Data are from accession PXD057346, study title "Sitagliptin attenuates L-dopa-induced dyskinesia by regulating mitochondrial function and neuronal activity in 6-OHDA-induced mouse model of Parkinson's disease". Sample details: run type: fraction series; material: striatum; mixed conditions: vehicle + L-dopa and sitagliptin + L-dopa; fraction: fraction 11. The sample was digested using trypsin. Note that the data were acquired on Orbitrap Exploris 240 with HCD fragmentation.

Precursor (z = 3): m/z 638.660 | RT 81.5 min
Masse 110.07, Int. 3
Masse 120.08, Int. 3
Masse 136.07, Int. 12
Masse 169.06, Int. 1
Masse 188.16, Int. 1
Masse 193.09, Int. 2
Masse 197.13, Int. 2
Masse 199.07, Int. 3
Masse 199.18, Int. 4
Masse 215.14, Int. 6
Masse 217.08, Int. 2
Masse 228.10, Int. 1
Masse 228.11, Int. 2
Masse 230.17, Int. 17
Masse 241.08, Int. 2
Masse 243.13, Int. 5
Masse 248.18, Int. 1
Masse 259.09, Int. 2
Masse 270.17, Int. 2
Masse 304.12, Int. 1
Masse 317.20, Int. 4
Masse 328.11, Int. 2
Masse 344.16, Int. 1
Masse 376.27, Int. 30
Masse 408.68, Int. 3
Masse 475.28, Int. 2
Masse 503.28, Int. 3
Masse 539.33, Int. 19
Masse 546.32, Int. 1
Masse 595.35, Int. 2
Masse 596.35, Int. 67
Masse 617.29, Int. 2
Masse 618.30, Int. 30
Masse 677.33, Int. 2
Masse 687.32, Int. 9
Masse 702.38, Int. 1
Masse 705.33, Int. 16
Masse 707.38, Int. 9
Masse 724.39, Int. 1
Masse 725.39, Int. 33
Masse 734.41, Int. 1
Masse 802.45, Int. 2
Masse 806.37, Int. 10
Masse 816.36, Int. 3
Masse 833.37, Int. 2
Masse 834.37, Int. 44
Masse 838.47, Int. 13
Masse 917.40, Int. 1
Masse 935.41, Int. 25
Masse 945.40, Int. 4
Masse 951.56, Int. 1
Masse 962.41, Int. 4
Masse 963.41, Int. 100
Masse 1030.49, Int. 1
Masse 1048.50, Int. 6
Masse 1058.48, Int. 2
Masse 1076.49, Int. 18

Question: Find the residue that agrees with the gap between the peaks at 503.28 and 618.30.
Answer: The difference is 115.02, which corresponds to aspartate (D), residue mass 115.03.

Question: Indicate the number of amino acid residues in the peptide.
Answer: Its length is 12 residues.

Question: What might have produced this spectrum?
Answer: [TMT6plex]-SWDSEEILEGYK[TMT6plex]
Confidence: secure
Alternatives: none found

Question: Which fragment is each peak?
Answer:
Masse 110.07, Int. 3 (unknown)
Masse 120.08, Int. 3 (unknown)
Masse 136.07, Int. 12 (immonium Y)
Masse 169.06, Int. 1 (unknown)
Masse 188.16, Int. 1 (unknown)
Masse 193.09, Int. 2 (unknown)
Masse 197.13, Int. 2 (unknown)
Masse 199.07, Int. 3 (internal-SE-H2O)
Masse 199.18, Int. 4 (unknown)
Masse 215.14, Int. 6 (internal-EI-CO)
Masse 217.08, Int. 2 (internal-SE)
Masse 228.10, Int. 1 (unknown)
Masse 228.11, Int. 2 (unknown)
Masse 230.17, Int. 17 (cleaved tag)
Masse 241.08, Int. 2 (internal-EE-H2O)
Masse 243.13, Int. 5 (internal-EI)
Masse 248.18, Int. 1 (unknown)
Masse 259.09, Int. 2 (internal-EE)
Masse 270.17, Int. 2 (y2++)
Masse 304.12, Int. 1 (unknown)
Masse 317.20, Int. 4 (b1)
Masse 328.11, Int. 2 (unknown)
Masse 344.16, Int. 1 (unknown)
Masse 376.27, Int. 30 (y1)
Masse 408.68, Int. 3 (unknown)
Masse 475.28, Int. 2 (a2)
Masse 503.28, Int. 3 (b2)
Masse 539.33, Int. 19 (y2)
Masse 546.32, Int. 1 (unknown)
Masse 595.35, Int. 2 (unknown)
Masse 596.35, Int. 67 (y3)
Masse 617.29, Int. 2 (unknown)
Masse 618.30, Int. 30 (b3)
Masse 677.33, Int. 2 (a4)
Masse 687.32, Int. 9 (b4-H2O)
Masse 702.38, Int. 1 (unknown)
Masse 705.33, Int. 16 (b4)
Masse 707.38, Int. 9 (y4-H2O)
Masse 724.39, Int. 1 (unknown)
Masse 725.39, Int. 33 (y4)
Masse 734.41, Int. 1 (unknown)
Masse 802.45, Int. 2 (unknown)
Masse 806.37, Int. 10 (a5)
Masse 816.36, Int. 3 (b5-H2O)
Masse 833.37, Int. 2 (unknown)
Masse 834.37, Int. 44 (b5)
Masse 838.47, Int. 13 (y5)
Masse 917.40, Int. 1 (unknown)
Masse 935.41, Int. 25 (a6)
Masse 945.40, Int. 4 (b6-H2O)
Masse 951.56, Int. 1 (y6)
Masse 962.41, Int. 4 (unknown)
Masse 963.41, Int. 100 (b6)
Masse 1030.49, Int. 1 (unknown)
Masse 1048.50, Int. 6 (a7)
Masse 1058.48, Int. 2 (b7-H2O)
Masse 1076.49, Int. 18 (b7)